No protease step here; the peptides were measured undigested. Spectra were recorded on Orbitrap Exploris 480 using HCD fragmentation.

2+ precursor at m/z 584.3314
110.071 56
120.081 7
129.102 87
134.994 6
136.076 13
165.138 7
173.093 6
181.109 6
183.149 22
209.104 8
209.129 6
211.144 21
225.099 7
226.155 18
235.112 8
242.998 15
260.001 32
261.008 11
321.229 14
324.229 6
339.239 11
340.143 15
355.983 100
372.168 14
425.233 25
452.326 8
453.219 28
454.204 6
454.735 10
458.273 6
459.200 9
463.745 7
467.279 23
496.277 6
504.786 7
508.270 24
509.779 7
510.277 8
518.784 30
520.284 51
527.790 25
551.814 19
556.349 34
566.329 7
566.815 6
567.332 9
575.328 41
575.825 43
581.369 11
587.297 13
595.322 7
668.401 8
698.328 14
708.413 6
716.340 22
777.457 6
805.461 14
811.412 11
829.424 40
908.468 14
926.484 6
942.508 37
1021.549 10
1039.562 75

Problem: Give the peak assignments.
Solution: immonium H (110.071) | PL-CO internal (183.149) | b2-NH3 (209.129) | PL internal (211.144) | SH internal (225.099) | b2 (226.155) | y2 (235.112) | b3-H2O (321.229) | PLL internal (324.229) | b3 (339.239) | y3 (372.168) | b4 (452.326) | b8-H2O 2+ (458.273) | y4 (459.200) | b8 2+ (467.279) | b9-H2O 2+ (509.779) | b9-NH3 2+ (510.277) | b9 2+ (518.784) | y9 2+ (520.284) | precursor-H2O 2+ (575.328) | precursor-H2O 2+ 13C (575.825) | b5 (581.369) | y5 (587.297) | PLLEKS internal (668.401) | y6-H2O (698.328) | y6 (716.340) | y7-H2O (811.412) | y7 (829.424) | y8 (942.508) | y9-H2O (1021.549) | y9 (1039.562)

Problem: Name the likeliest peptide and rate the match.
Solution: KPLLEKSHCI
Confidence: very strong, 99%
Lower-ranked matches: none close

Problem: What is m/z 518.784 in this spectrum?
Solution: m/z 518.784 corresponds to b9 2+, i.e. the first 9 residues (KPLLEKSHC), charge 2+.

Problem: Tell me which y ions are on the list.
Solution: y2, y3, y4, y5, y6, y7, y8 and y9.